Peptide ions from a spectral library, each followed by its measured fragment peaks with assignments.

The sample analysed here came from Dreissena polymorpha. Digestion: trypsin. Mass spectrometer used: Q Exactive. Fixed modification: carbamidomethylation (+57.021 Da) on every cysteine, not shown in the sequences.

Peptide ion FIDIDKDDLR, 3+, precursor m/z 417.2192
(120.081,1.000) (immonium F)
(129.103,0.138)
(141.102,0.023)
(175.119,0.096) (y1)
(183.112,0.031)
(183.148,0.023)
(187.108,0.135)
(191.118,0.101)
(201.123,0.426) (int. ID-CO)
(213.703,0.034)
(219.113,0.025)
(226.119,0.043)
(229.118,0.091) (int. ID)
(233.165,0.238) (a2)
(244.129,0.032) (int. DK)
(272.171,0.030)
(288.203,0.453) (y2)
(309.689,0.044)
(323.678,0.036) (y5(2+))
(359.155,0.029) (int. DKD)
(372.679,0.013) (y6-NH3(2+))
(381.192,0.057) (y6(2+))
(403.231,0.055) (y3)
(437.737,0.038) (y7(2+))
(474.184,0.028) (int. DKDD)
(484.325,0.028)
(485.329,0.046)
(495.247,0.071) (y8(2+))
(518.258,0.094) (y4)
(554.373,0.034)
(587.268,0.020)
(604.369,0.021)
(613.368,0.042)
(614.371,0.103)
(618.372,0.031)
(646.353,0.114) (y5)
(702.296,0.033)
(711.412,0.054)
(761.378,0.203) (y6)
(874.466,0.021) (y7)
Posterior probability: 99%

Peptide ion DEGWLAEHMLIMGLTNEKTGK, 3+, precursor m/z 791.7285
(175.119,0.738)
(181.060,0.247)
(187.144,0.232) (int. LT-CO)
(215.139,0.305) (int. LT)
(217.082,0.599) (a2)
(245.076,0.456) (b2)
(261.091,0.246)
(302.097,0.329) (b3)
(305.181,0.226) (y3)
(433.276,0.240) (y4)
(460.179,0.310)
(531.289,0.279)
(582.269,0.394)
(618.319,0.327)
(676.357,0.355) (y6)
(695.357,0.323)
(748.366,0.284)
(765.386,0.503)
(770.056,0.223)
(777.410,0.616) (y7)
(784.377,0.297)
(840.904,0.360)
(847.427,0.344)
(890.443,0.355)
(938.418,0.329)
(946.982,0.232)
(947.510,1.000) (y9)
(1049.027,0.285)
(1064.526,0.267)
(1069.430,0.420) (b9)
(1078.558,0.755) (y10)
(1079.547,0.528)
(1164.565,0.261)
(1182.525,0.550) (b10)
(1191.636,0.295) (y11)
(1211.591,0.253)
(1251.600,0.295)
(1304.731,0.319) (y12)
(1315.589,0.251)
(1364.675,0.226)
Posterior probability: 90%

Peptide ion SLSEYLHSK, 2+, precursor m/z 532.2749
(84.045,0.107) (immonium E-H2O)
(84.081,0.242) (immonium K-NH3)
(86.097,0.573) (immonium L/I)
(87.056,0.087)
(101.071,0.090)
(102.055,0.049) (immonium E)
(110.072,0.429) (immonium H)
(120.081,0.178)
(129.102,0.363) (y1-H2O)
(130.086,0.086) (y1-NH3)
(136.076,0.098) (immonium Y)
(147.113,0.125) (y1)
(173.129,1.000) (a2)
(175.119,0.097)
(189.088,0.037) (int. SE-CO)
(199.181,0.050)
(201.123,0.170) (b2)
(217.082,0.060) (int. SE)
(225.099,0.064) (int. HS)
(234.144,0.062) (y2)
(240.135,0.048)
(251.151,0.046) (int. LH)
(253.166,0.037)
(258.144,0.050)
(307.692,0.040)
(353.193,0.059) (y3-H2O)
(371.203,0.162) (y3)
(380.146,0.054) (int. SEY)
(398.251,0.037)
(402.237,0.038)
(484.285,0.064) (y4)
(602.292,0.038)
(630.293,0.046)
(642.374,0.056)
(647.351,0.081) (y5)
(717.322,0.038)
(761.442,0.047)
(789.433,0.064)
(845.413,0.038) (y7-H2O)
(863.422,0.181) (y7)
Posterior probability: 99%